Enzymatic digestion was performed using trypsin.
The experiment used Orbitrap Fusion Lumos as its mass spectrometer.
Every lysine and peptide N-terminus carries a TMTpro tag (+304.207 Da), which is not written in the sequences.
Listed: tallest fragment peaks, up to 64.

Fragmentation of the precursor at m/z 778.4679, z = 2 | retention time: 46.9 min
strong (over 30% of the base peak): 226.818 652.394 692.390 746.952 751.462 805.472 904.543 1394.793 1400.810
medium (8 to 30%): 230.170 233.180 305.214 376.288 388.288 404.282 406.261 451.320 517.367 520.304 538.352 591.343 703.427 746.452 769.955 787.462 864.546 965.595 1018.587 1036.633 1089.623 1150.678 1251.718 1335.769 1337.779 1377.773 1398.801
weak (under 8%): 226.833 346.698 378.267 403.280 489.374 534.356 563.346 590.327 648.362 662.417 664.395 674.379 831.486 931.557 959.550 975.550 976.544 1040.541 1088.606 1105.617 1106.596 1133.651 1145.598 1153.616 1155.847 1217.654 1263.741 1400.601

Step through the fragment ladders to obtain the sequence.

The 2+ precursor ion, m/z 778.4679, has neutral mass 1554.921 Da.

y series, reading in from the C-terminus, initial value water plus a proton (19.018):
y1 451.320: +432.302 = K(+304.21)
y2 538.352: +87.032 = S
y3 652.394: +114.042 = N
y4 751.462: +99.068 = V
y5 864.546: +113.084 = L/I
y6 965.595: +101.049 = T
y7 1036.633: +71.038 = A
y8 1150.678: +114.045 = N
From the last y ion to the intact peptide (MH+): 405.25 = T with the terminal +304.21

b series, N-terminal residue first, counted from a proton (1.007):
b1 406.261: +405.254 = T with the terminal +304.21
b2 520.304: +114.043 = N
b3 591.343: +71.039 = A
b4 692.390: +101.047 = T
b5 805.472: +113.082 = L/I
b6 904.543: +99.071 = V
b7 1018.587: +114.044 = N
b8 1105.617: +87.030 = S
Last b ion to whole peptide (MH+, less water): 432.30 = K(+304.21)

The peptide assignment is TNATIVNSK, for which the calculated mass is 1554.923 Da. The steps do not tell L from I, so the letters chosen there are not shown by the ladders.

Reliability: near certain
Explained peaks: 305.21 = tag ion, 378.27 = a1, 406.26 = b1, 451.32 = y1, 520.30 = b2, 538.35 = y2, 563.35 = a3, 591.34 = b3, 652.39 = y3, 664.40 = a4, 674.38 = b4-H2O, 692.39 = b4, 751.46 = y4, 769.96 = precursor-NH3^2, 787.46 = b5-H2O, 805.47 = b5, 864.55 = y5, 904.54 = b6, 965.60 = y6, 1018.59 = b7, 1036.63 = y7, 1105.62 = b8, 1133.65 = y8-NH3, 1150.68 = y8
Apparently also in the isolation window: VIGEQQM(ox)K/2 at m/z 778.95, with 517.37 = b2, 703.43 = b4, 831.49 = b5, 959.55 = b6, 1040.54 = y6, 1153.62 = y7